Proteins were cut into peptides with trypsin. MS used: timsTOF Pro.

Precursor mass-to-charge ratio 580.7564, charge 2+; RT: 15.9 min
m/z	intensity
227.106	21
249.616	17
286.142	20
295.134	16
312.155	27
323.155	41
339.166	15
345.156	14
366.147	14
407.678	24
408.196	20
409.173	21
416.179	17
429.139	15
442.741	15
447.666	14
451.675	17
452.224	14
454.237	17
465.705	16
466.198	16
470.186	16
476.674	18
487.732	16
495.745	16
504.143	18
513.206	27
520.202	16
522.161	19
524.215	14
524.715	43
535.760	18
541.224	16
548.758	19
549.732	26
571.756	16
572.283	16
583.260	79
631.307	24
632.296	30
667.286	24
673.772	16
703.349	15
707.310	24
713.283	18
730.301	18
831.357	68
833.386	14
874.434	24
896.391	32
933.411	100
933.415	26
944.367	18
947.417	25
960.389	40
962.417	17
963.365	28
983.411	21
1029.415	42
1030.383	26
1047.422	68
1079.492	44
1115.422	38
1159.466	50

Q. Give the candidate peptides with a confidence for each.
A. ISETM(ox)NFM(ox)R
Probability correct: 99%

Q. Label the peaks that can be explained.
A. {"583.260": "y4", "730.301": "y5", "831.357": "y6", "416.179": "y6^2+", "960.389": "y7", "1047.422": "y8", "524.215": "y8^2+", "896.391": "y7-CH4SO", "1029.415": "y8-H2O", "312.155": "b3-H2O", "548.758": "parent-CH4SO^2+", "571.756": "parent-H2O^2+"}